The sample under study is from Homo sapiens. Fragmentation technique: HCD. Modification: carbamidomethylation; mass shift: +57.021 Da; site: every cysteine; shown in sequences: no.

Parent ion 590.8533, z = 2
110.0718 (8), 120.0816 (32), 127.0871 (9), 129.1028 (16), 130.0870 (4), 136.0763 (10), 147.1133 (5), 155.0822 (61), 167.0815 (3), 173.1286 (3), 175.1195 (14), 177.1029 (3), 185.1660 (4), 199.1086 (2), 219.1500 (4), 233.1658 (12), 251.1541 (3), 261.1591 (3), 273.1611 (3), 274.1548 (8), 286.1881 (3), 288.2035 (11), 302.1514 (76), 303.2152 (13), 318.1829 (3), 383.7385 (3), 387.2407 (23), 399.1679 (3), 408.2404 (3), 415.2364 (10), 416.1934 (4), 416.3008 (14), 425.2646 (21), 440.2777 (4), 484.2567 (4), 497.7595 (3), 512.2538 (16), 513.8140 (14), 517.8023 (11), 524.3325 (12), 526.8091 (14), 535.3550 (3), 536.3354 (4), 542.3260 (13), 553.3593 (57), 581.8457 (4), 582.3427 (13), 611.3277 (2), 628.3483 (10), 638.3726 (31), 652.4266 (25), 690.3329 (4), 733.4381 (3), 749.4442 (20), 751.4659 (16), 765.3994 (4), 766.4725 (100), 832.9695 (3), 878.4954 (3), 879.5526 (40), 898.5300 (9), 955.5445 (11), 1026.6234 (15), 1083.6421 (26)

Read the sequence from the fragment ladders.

The uncharged mass of the precursor at m/z 590.8533 (2+) is 1179.692 Da.

y series read C-terminus first; origin at water plus a proton (19.018):
y1 147.1133: +128.0955 = K
y2 303.2152: +156.1019 = R
y3 416.3008: +113.0856 = L/I
y4 553.3593: +137.0585 = H
y5 652.4266: +99.0673 = V
y6 766.4725: +114.0459 = N
y7 879.5526: +113.0801 = L/I
y8 1026.6234: +147.0708 = F
y9 1083.6421: +57.0187 = G
MH+ exceeds the last y ion by 97.06, corresponding to P

From a start of one proton (1.007), the b ions read from the N-terminal end:
b2 155.0822: +154.0749 = a mass that would fit G + P
b3 302.1514: +147.0692 = F
b4 415.2364: +113.0850 = L/I
b6 628.3483: +213.1119 = a mass that would fit G + R, or N + V
b7 765.3994: +137.0511 = H
b8 878.4954: +113.0960 = L/I
Step from the final b ion to the whole peptide (MH+ - H2O): 284.19 = a mass that would fit K + R

PGFINVHLRK is the matched peptide, and its calculated mass is 1179.688 Da. The steps do not tell L from I, so the letters chosen there are not shown by the ladders.

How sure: confident
Annotated peaks: H immonium = 110.0718 | F immonium = 120.0816 | a2 = 127.0871 | y1-H2O = 129.1028 | y1-NH3 = 130.0870 | y1 = 147.1133 | b2 = 155.0822 | FI-CO internal = 233.1658 | FI internal = 261.1591 | a3 = 274.1548 | y2-NH3 = 286.1881 | b3 = 302.1514 | y2 = 303.2152 | GFI internal = 318.1829 | y6++ = 383.7385 | a4 = 387.2407 | b4 = 415.2364 | y3 = 416.3008 | y7++ = 440.2777 | b5-NH3 = 512.2538 | y8++ = 513.8140 | b9++ = 517.8023 | y4-NH3 = 536.3354 | y9++ = 542.3260 | y4 = 553.3593 | p-H2O++ = 581.8457 | p-NH3++ = 582.3427 | b6-NH3 = 611.3277 | b6 = 628.3483 | y5 = 652.4266 | y6-NH3 = 749.4442 | b7 = 765.3994 | y6 = 766.4725 | b8 = 878.4954 | y7 = 879.5526 | y8 = 1026.6234 | y9 = 1083.6421